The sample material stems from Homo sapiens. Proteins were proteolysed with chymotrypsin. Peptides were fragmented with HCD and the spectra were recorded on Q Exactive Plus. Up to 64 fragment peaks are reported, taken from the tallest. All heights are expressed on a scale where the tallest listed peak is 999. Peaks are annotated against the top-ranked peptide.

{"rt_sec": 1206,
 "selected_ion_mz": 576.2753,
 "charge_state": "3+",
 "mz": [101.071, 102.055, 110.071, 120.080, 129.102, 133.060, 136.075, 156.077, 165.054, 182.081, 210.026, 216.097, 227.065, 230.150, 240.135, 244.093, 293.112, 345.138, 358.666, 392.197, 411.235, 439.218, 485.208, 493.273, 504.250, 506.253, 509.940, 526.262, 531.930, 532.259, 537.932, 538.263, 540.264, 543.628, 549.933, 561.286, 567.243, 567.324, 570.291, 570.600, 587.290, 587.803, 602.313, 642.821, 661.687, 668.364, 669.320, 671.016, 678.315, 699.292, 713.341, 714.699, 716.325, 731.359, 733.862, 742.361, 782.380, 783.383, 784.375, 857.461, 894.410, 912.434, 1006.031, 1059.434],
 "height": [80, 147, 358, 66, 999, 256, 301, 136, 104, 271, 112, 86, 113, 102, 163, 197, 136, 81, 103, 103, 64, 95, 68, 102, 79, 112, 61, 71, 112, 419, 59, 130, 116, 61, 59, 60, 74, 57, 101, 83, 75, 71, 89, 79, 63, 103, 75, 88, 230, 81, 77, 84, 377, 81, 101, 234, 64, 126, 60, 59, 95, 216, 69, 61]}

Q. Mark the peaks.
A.
y1 +Y: 182.081
y3 +KE: 439.218
y4 +T: 540.264
y5 +K: 668.364
y6 +D: 783.383
y6++: 392.197
y7 +E: 912.434
y8++ +V: 506.253
y11++ +SQE: 678.315
y12++ +K: 742.361
y13+++ +Q: 537.932
b2 +DQ: 244.093
b5 +KSQ: 587.290
b6 +E: 716.325
b6++: 358.666
y2-H2O: 293.112
y7-H2O: 894.410
y11-H2O++: 669.320
y12-NH3++: 733.862
b2-NH3: 227.065
b6-NH3: 699.292
a2: 216.097
p-NH3+++: 570.600
int KT: 230.150
int SQE: 345.138
Imm-Q: 101.071
Imm-E: 102.055
Imm-Y: 136.075

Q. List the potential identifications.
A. DQKSQEVEDKTKEY, 99%